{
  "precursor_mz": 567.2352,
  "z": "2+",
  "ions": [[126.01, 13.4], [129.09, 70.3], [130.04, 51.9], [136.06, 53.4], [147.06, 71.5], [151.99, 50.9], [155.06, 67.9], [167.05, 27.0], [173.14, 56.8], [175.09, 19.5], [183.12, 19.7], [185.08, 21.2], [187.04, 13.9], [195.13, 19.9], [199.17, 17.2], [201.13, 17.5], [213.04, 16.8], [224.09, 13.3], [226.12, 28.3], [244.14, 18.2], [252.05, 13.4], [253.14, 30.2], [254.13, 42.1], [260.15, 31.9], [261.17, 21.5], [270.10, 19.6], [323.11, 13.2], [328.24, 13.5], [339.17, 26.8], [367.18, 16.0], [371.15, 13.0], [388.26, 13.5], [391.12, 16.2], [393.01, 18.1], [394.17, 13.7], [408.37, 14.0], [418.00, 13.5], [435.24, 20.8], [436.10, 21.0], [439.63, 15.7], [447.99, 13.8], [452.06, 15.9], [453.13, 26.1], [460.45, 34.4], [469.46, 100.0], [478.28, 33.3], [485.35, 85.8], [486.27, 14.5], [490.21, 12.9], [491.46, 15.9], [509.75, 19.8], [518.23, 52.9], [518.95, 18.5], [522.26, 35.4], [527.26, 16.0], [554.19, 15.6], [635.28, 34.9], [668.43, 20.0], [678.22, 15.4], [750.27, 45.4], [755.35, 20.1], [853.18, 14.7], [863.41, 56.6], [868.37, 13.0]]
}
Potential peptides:
1. S(+79.97)LSNS(+79.97)PQLK, medium, 75%
2. SLS(+79.97)NS(+79.97)PQLK, very low, 20%
The doubt is over which residue is modified.
From protein: FYVE, RhoGEF and PH domain-containing protein 5 (Fgd5, Q80UZ0)
Location: 455-463
Organism: Mus musculus
Annotated peaks for the first candidate:
y1+ 147.06
y2+ 260.15
y3+ 388.26
y4+ 485.35
y7+ 853.18
y1-H2O+ 129.09
y3-NH3+ 371.15
y5-H3PO4+ 554.19
y6-H3PO4+ 668.43
y7-H3PO4+ 755.35
y8-H3PO4+ 868.37
b2-H3PO4+ 183.12
b3-H3PO4+ 270.10
a2+ 253.14
parent-H3PO4++ 518.23
y4+ 13C 486.27

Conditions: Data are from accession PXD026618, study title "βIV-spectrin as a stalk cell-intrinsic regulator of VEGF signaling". The sample analysed here came from Mus musculus. The study asks how the cytoskeletal protein betaIV-spectrin regulates sprouting angiogenesis and VEGF receptor 2 signaling. Proteomes and phosphoproteomes of control and betaIV-spectrin knockdown (shRNA) mouse embryonic endothelial cells were compared by label-free LC-MS/MS. Conditions of this sample: material: endothelial cells; extract: phosphopeptide enrichment, TiO2. Data were collected on Orbitrap Fusion Lumos. Low-resolution MS/MS; allow 0.5 m/z on fragment masses.